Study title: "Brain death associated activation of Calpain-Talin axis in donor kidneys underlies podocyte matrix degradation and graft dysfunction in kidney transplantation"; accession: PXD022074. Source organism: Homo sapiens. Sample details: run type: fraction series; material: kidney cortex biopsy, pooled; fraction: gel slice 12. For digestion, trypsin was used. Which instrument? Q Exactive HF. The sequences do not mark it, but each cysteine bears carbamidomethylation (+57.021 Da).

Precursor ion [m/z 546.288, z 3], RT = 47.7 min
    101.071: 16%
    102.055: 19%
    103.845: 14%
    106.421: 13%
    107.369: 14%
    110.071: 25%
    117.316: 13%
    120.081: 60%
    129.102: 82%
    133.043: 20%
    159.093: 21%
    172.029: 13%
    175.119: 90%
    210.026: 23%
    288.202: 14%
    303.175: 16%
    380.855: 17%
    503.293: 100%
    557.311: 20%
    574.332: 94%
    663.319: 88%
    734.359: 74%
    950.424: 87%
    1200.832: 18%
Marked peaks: 175.119 y1; 303.175 y2; 503.293 y4; 663.319 y5; 734.359 y6; 950.424 y8; 574.332 b5; 557.311 b5-17; 101.071 Imm-Q; 102.055 Imm-E; 120.081 Imm-F; 133.043 Imm-C(cam)
Plausible peptides:
* KFANILSEACSLQR - 99%
Calculated mass: 1635.8403 Da; Explained intensity: 72%; Protein: Acyl-coenzyme A synthetase ACSM3, mitochondrial (ACSM3, Q53FZ2); Protein positions: 106-119; Neutral mass: 1635.842 Da